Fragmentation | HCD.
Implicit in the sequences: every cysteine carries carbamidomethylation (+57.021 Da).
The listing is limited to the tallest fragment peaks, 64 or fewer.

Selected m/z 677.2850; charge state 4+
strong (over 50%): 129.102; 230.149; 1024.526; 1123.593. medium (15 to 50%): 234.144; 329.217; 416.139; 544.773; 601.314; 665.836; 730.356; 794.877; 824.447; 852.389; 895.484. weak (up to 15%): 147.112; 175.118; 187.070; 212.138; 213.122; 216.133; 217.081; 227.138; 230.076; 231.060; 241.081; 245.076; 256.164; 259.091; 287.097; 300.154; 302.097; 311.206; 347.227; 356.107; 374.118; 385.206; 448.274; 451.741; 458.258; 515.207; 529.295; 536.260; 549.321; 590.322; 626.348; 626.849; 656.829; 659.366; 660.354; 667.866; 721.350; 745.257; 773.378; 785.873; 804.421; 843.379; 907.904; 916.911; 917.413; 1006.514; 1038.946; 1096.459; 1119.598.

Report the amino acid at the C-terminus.
The residue is arginine (R).

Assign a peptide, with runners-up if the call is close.
NDGEVDDEEDEEELGEEERGQKR - very strong, 99%

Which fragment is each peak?
544.773	y9++
665.836	y11++
601.314	y10++
730.356	y12++
852.389	y14++
794.877	y13++
416.139	b4
917.413	y15++ isotope
175.118	y1
230.076	b2
916.911	y15++
785.873	y13-H2O++
1096.459	y18++
721.350	y12-H2O++
451.741	y7++
656.829	y11-H2O++
374.118	int DEE
907.904	y15-H2O++
1038.946	y17++
356.107	int DEE-H2O
843.379	y14-H2O++
515.207	b5
300.154	int ELG
302.097	int DGE
745.257	b7
536.260	y9-NH3++
287.097	b3

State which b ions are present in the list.
b2, b3, b4, b5 and b7.

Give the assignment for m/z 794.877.
Peak at m/z 794.877, assigned y13++: the last 13 residues (EEELGEEERGQKR), charge 2+.

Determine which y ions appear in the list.
y1, y7, y9, y10, y11, y12, y13, y14, y15, y17 and y18.

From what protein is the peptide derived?
Acidic leucine-rich nuclear phosphoprotein 32 family member A (ANP32A, P39687), residues 215 to 237.